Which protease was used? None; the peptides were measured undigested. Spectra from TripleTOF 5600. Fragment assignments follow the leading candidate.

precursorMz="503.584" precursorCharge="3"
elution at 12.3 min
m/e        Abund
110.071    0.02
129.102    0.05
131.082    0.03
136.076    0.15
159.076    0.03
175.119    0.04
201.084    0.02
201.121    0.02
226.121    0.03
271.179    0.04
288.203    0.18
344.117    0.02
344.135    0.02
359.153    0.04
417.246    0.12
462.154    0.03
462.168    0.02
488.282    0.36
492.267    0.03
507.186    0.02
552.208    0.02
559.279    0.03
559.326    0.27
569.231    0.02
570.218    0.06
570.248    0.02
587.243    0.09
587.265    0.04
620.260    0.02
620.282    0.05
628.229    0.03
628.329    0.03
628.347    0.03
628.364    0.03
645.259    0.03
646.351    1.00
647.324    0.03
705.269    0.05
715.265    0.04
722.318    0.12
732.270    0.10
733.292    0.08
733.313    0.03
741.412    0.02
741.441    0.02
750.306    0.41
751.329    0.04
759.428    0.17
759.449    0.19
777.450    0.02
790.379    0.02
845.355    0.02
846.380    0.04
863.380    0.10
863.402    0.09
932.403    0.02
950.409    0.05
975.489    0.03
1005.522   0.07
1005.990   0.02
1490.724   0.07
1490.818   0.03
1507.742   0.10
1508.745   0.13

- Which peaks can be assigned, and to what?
  131.082: internal SA-CO; 136.076: Y immonium; 159.076: internal SA; 175.119: y1; 226.121: b2-H2O; 271.179: y2-NH3; 288.203: y2; 344.117: internal DGNG; 359.153: b3; 417.246: y3; 488.282: y4; 559.326: y5; 569.231: b6-H2O; 570.218: b6-NH3; 587.243: b6; 628.347: y6-H2O; 646.351: y6; 750.306: b7; 759.428: y7; 863.380: b8; 932.403: b9-H2O; 950.409: b9

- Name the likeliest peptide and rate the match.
  * DKDGNGYISAAELR: 98%

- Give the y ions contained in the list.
  y1, y2, y3, y4, y5, y6 and y7.

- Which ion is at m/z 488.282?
  That's y4 at m/z 488.282, in other words the last 4 residues (AELR), charge 1+.

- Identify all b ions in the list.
  b3, b6, b7, b8 and b9.

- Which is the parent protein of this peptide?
  Calmodulin-1 (CALM1, P0DP23), residues 94 to 107.